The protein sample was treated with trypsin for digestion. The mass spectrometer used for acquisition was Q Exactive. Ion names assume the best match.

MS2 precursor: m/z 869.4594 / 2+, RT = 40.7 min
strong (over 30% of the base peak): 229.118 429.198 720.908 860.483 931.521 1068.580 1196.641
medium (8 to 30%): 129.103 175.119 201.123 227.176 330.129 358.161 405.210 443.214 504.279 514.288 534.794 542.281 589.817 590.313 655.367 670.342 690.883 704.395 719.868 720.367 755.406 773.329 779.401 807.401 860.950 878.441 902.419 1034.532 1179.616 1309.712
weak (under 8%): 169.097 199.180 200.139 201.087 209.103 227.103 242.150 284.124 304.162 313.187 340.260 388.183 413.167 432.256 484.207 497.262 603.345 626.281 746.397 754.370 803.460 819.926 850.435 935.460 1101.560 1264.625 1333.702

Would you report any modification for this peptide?
None.

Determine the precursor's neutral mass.
Computed: 1736.904 Da. Method: (m/z − 1.00728) × 2.

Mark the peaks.
175.119 -> y1, 304.162 -> y2, 405.210 -> y3, 504.279 -> y4, 603.345 -> y5, 704.395 -> y6, 803.460 -> y7, 860.483 -> y8, 931.521 -> y9, 1068.580 -> y10, 534.794 -> y10++, 1196.641 -> y11, 1309.712 -> y12, 655.367 -> y12++, 690.883 -> y13++, 755.406 -> y14++, 819.926 -> y15++, 229.118 -> b2, 358.161 -> b3, 429.198 -> b4, 542.281 -> b5, 670.342 -> b6, 807.401 -> b7, 878.441 -> b8, 935.460 -> b9, 1034.532 -> b10, 1333.702 -> b13, 388.183 -> y3-NH3, 1179.616 -> y11-NH3, 589.817 -> y11-H2O++, 590.313 -> y11-NH3++, 746.397 -> y14-H2O++, 201.123 -> a2, 514.288 -> a5, 779.401 -> a7, 860.950 -> p-NH3++, 201.087 -> int(EA), 209.103 -> int(HA), 242.150 -> int(LQ), 313.187 -> int(ALQ), 330.129 -> int(EEA), 443.214 -> int(EEAL)

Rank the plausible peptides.
VEEALQHAGVTVVTER (0.99)

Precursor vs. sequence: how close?
Against the calculated m/z of 869.4601, the error is -0.8 ppm.